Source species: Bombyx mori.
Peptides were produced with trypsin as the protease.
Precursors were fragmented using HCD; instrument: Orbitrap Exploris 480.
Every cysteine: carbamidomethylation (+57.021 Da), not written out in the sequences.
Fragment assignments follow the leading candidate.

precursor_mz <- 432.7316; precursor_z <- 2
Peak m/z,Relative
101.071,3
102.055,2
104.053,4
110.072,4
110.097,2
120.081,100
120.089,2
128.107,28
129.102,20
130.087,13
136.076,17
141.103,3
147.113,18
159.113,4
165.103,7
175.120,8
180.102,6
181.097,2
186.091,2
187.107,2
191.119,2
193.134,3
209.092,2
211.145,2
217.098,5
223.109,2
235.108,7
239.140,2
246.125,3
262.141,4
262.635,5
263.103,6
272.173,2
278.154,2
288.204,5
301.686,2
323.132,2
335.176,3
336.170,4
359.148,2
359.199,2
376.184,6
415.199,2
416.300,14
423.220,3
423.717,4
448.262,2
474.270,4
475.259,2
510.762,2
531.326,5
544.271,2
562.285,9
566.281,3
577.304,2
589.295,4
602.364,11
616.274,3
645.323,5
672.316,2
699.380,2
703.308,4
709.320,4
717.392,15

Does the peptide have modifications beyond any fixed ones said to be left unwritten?
Modifications to report: none.

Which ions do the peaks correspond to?
147.113 y(1) | 416.300 y(3) | 531.326 y(4) | 602.364 y(5) | 301.686 y(5) 2+ | 717.392 y(6) | 359.199 y(6) 2+ | 263.103 b(2) | 129.102 y(1)-H2O | 130.087 y(1)-NH3 | 699.380 y(6)-H2O | 235.108 a(2) | 120.081 F immonium

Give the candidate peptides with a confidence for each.
FDADLRK
Posterior probability: 0.99
Other candidates: none found

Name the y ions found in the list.
y1, y3, y4, y5 and y6.